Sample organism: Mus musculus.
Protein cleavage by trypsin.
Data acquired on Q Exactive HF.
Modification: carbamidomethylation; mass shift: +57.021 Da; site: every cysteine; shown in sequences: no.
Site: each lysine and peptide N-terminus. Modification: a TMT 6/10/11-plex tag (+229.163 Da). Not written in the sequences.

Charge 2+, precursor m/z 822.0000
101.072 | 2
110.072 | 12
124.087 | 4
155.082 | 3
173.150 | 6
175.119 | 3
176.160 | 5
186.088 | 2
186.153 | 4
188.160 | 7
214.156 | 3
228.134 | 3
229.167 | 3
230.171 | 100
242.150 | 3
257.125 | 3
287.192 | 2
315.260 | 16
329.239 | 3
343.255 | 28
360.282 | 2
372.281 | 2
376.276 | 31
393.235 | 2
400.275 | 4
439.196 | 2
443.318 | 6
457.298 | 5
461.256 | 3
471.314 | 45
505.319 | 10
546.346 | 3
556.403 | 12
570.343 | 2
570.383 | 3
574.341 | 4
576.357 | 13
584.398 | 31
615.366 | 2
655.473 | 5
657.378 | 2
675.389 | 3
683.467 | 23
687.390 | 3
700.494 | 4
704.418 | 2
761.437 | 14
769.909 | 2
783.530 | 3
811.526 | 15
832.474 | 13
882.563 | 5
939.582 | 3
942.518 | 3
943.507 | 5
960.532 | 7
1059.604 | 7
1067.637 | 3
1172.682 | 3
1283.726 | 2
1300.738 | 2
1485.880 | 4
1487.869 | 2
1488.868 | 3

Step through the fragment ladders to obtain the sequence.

The neutral mass of the precursor (m/z 822.0000, 2+) is 1641.985 Da.

For the y series, read from the C-terminus and start from water plus a proton (19.018):
y1 376.276: +357.258 = K(+229.16)
y2 505.319: +129.043 = E
y3 576.357: +71.038 = A
y4 704.418: +128.061 = Q
y5 761.437: +57.019 = G
y6 832.474: +71.037 = A
y7 960.532: +128.058 = Q
y8 1059.604: +99.072 = V
y9 1172.682: +113.078 = L/I
y10 1300.738: +128.056 = Q
Taking the last y ion from MH+ leaves 342.25 = L/I with the terminal +229.16

b series, N-terminal residue first, counted from a proton (1.007):
b1 343.255: +342.248 = L/I with the terminal +229.16
b2 471.314: +128.059 = Q
b3 584.398: +113.084 = L/I
b4 683.467: +99.069 = V
b5 811.526: +128.059 = Q
b6 882.563: +71.037 = A
b7 939.582: +57.019 = G
b8 1067.637: +128.055 = Q
Delta mass, final b ion to full peptide (MH+ minus water): 557.35 = a stretch that the mass alone does not identify

LQLVQAGQAEK, calculated mass 1641.982 Da, is the peptide that was matched. The mass differences alone cannot distinguish L from I.

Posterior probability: 0.99
What each peak is: 376.276: y1+, 505.319: y2+, 576.357: y3+, 704.418: y4+, 761.437: y5+, 832.474: y6+, 960.532: y7+, 1059.604: y8+, 1172.682: y9+, 1300.738: y10+, 343.255: b1+, 471.314: b2+, 584.398: b3+, 683.467: b4+, 811.526: b5+, 882.563: b6+, 939.582: b7+, 1067.637: b8+, 687.390: y4-NH3+, 942.518: y7-H2O+, 943.507: y7-NH3+, 1283.726: y10-NH3+, 315.260: a1+, 443.318: a2+, 556.403: a3+, 655.473: a4+, 783.530: a5+, 186.088: internal GQ, 214.156: internal QL-CO, 228.134: internal VQ, 242.150: internal QL, 257.125: internal QAG, 101.072: imm Q, 230.171: tag ion